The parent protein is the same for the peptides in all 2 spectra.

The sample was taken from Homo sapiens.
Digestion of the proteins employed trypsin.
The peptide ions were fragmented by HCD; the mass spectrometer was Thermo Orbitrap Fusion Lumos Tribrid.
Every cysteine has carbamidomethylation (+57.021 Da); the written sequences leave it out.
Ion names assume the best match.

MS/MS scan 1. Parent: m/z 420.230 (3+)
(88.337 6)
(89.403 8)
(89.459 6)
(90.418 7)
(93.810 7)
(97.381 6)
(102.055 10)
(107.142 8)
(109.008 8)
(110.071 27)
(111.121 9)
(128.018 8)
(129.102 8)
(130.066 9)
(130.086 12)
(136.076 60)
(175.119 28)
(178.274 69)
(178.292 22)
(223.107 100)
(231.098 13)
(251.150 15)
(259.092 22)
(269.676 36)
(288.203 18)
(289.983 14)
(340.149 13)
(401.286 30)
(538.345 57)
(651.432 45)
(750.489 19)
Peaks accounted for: 175.119 [y1 +R], 288.203 [y2 +L], 401.286 [y3 +L], 538.345 [y4 +H], 269.676 [y4^2], 651.432 [y5 +L], 223.107 [a2], 231.098 [internal EE-28], 251.150 [internal LH], 259.092 [internal EE], 102.055 [Imm-E], 110.071 [Imm-H], 136.076 [Imm-Y]
ID: SYEEVLHLLR, almost certain

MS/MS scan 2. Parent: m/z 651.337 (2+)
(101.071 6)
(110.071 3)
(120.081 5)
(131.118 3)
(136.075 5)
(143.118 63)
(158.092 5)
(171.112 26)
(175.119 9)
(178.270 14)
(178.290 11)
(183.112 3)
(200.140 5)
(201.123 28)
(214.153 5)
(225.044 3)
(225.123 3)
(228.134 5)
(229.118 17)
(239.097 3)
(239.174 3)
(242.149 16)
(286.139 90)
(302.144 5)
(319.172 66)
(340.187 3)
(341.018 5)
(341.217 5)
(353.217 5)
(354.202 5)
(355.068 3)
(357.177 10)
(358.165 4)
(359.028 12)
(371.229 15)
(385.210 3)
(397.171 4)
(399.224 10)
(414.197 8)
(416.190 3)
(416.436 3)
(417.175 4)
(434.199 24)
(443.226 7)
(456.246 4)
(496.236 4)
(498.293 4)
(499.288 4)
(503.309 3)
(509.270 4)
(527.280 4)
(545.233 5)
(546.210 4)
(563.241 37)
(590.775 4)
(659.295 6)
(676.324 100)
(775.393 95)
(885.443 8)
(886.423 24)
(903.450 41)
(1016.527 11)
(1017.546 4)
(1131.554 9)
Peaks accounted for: 175.119 [y1 +R], 319.172 [y3 +SG], 434.199 [y4 +D], 563.241 [y5 +E], 676.324 [y6 +L], 775.393 [y7 +V], 903.450 [y8 +Q], 1016.527 [y9 +L], 1131.554 [y10 +D], 171.112 [b2 +GL], 286.139 [b3 +D], 399.224 [b4 +L], 527.280 [b5 +Q], 158.092 [y1-17], 302.144 [y3-17], 416.190 [y4-18], 417.175 [y4-17], 545.233 [y5-18], 546.210 [y5-17], 659.295 [y6-17], 885.443 [y8-18], 886.423 [y8-17], 443.226 [y8-18^2], 509.270 [b5-18], 143.118 [a2], 371.229 [a4], 499.288 [a5], 200.140 [internal QV-28], 201.123 [internal LD-28], 214.153 [internal LQ-28], 228.134 [internal QV], 229.118 [internal LD], 242.149 [internal LQ], 341.217 [internal LQV], 357.177 [internal DLQ], 456.246 [internal DLQV], 101.071 [Imm-Q]
ID: GLDLQVLEDSGR, almost certain

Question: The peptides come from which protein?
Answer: Calsyntenin-1 (CLSTN1, O94985).

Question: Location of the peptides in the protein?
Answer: GLDLQVLEDSGR (564-575), SYEEVLHLLR (767-776).

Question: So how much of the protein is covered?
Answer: They cover 22 of 981 residues (2%).